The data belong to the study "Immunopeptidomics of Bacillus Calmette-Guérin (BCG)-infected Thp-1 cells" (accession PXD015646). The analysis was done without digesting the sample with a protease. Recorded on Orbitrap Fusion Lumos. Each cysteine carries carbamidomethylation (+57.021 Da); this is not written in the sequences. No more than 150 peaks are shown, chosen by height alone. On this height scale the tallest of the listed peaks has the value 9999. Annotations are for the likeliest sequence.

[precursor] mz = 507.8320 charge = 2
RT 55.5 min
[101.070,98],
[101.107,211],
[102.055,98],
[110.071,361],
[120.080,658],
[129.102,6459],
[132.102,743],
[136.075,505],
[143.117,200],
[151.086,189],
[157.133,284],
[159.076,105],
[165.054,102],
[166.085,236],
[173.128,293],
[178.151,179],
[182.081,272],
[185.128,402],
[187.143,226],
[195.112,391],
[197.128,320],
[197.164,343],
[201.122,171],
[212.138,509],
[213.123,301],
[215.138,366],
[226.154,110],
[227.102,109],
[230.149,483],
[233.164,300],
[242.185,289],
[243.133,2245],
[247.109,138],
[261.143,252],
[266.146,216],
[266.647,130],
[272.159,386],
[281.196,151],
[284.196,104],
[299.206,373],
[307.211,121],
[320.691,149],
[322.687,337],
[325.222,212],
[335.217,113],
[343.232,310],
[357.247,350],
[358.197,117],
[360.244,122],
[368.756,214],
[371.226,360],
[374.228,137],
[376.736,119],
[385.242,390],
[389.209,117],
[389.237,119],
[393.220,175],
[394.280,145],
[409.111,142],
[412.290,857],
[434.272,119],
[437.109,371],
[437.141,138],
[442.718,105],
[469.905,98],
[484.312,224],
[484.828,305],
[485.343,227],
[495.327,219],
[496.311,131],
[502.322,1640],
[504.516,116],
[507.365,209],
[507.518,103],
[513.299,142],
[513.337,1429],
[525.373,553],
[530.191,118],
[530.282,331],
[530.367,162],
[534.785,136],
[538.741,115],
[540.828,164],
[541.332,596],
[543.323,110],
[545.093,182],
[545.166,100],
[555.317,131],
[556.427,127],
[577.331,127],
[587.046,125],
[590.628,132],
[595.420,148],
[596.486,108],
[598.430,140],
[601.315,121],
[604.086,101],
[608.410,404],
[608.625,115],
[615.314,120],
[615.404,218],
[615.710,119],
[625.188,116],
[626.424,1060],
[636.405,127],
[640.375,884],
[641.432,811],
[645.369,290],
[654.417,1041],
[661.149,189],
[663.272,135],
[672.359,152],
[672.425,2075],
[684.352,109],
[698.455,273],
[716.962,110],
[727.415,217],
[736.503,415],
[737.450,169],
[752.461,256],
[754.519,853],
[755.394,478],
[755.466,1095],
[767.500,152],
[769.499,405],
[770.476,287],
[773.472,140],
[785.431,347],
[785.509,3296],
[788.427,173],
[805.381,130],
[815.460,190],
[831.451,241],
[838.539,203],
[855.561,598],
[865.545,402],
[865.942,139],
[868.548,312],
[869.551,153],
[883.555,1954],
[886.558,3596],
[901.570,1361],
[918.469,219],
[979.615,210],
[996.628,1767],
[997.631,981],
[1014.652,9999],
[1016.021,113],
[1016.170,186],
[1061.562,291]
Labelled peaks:
mz,ion
132.102,y1
261.143,y2
374.228,y3
502.322,y4
615.404,y5
672.425,y6
785.509,y7
886.558,y8
230.149,b2
343.232,b3
513.337,b5
641.432,b6
754.519,b7
883.555,b8
243.133,y2-18
484.312,y4-18
654.417,y6-18
767.500,y7-18
868.548,y8-18
212.138,b2-18
213.123,b2-17
325.222,b3-18
495.327,b5-18
496.311,b5-17
736.503,b7-18
368.756,b7-18(2+)
865.545,b8-18
101.107,a1
485.343,a5
855.561,a8
1014.652,prec
272.159,internal-TLG
284.196,internal-LGI
299.206,internal-GIK
371.226,internal-KLE
385.242,internal-TLGI
412.290,internal-LGIK
102.055,Imm-E
869.551,y8-18 isotope
Possible identities:
1. KTLGIKLEL	confident
Chemical formula: C47H87N11O13
Monoisotopic mass: 1013.6485 Da
From protein: Microtubule-actin cross-linking factor 1, isoforms 1/2/3/4/5 (MACF1, Q9UPN3)
Location: 2210-2218
Precursor neutral mass: 1013.649 Da